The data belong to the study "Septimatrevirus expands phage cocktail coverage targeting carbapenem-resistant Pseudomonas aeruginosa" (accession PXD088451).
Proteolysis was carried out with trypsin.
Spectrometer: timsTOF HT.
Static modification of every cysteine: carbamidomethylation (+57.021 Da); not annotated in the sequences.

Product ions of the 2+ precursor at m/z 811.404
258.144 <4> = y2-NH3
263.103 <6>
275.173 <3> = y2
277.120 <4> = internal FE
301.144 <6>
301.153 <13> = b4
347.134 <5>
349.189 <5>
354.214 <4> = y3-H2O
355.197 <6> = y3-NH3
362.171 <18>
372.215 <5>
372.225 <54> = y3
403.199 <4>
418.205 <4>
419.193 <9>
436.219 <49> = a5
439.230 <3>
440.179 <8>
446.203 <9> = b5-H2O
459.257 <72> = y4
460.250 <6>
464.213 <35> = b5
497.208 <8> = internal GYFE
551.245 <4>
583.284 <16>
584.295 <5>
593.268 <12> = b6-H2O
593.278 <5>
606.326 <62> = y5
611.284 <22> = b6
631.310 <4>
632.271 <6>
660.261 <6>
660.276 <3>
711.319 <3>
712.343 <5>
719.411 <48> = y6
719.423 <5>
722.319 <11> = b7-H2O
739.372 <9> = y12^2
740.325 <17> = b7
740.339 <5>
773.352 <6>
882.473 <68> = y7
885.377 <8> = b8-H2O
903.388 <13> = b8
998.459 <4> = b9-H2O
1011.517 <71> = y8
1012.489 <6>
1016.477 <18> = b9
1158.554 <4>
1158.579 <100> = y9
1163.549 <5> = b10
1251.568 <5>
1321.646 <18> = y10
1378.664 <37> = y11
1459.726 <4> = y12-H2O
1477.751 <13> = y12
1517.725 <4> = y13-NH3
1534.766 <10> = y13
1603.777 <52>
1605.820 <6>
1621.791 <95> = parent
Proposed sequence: SGVGYFEYIFSPQK
Estimated confidence: 99%
Modified residues: none | Monoisotopic mass: 1620.7824 Da | Share of listed intensity explained: 80% | Bond coverage: 12 of 13 | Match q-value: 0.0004 | Protein match: Phage protein (A0A6M4B7L0) | Measured neutral mass: 1620.793 Da | Peptide ends: one end was not made by the enzyme | Residues whose order the peaks leave open: Q13-K14